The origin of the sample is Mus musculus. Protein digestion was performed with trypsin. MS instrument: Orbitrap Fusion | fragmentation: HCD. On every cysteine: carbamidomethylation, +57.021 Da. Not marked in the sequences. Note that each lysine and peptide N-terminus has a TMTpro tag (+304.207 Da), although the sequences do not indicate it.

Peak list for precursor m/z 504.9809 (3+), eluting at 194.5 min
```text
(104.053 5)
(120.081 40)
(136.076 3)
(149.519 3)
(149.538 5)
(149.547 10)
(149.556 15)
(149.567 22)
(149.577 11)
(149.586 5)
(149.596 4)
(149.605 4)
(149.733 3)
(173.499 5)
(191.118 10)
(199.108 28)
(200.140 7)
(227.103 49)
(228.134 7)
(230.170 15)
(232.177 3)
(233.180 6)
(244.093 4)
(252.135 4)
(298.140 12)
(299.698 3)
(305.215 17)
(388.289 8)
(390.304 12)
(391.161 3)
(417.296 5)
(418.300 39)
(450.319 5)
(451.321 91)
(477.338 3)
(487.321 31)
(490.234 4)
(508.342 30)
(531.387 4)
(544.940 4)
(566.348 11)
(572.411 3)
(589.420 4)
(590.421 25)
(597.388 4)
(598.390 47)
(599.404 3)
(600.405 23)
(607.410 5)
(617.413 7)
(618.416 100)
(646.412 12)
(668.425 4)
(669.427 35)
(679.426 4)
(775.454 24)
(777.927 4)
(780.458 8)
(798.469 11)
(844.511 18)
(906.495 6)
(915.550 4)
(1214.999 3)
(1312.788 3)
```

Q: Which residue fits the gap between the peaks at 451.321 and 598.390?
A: The observed gap, 147.069, agrees with the residue mass of phenylalanine (F), 147.068.

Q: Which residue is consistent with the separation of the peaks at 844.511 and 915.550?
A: Peak-to-peak difference 71.039; matches alanine (A), residue mass 71.037.

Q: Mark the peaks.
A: 451.321 -> y1 +K; 598.390 -> y2 +F; 299.698 -> y2²⁺; 669.427 -> y3 +A; 798.469 -> y4 +E; 418.300 -> b1 +I; 618.416 -> b3 +SL; 844.511 -> b5 +PE; 915.550 -> b6 +A; 780.458 -> y4-H2O; 487.321 -> b2-H2O; 600.405 -> b3-H2O; 390.304 -> a1; 477.338 -> a2; 590.421 -> a3; 199.108 -> internal PE-CO; 227.103 -> internal PE; 298.140 -> internal PEA; 120.081 -> immonium F; 305.215 -> intact tag

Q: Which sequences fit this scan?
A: ISLPEAFK
Assignment confidence: 99%

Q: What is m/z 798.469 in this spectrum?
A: m/z 798.469: y4, the last 4 residues (EAFK), charge 1+.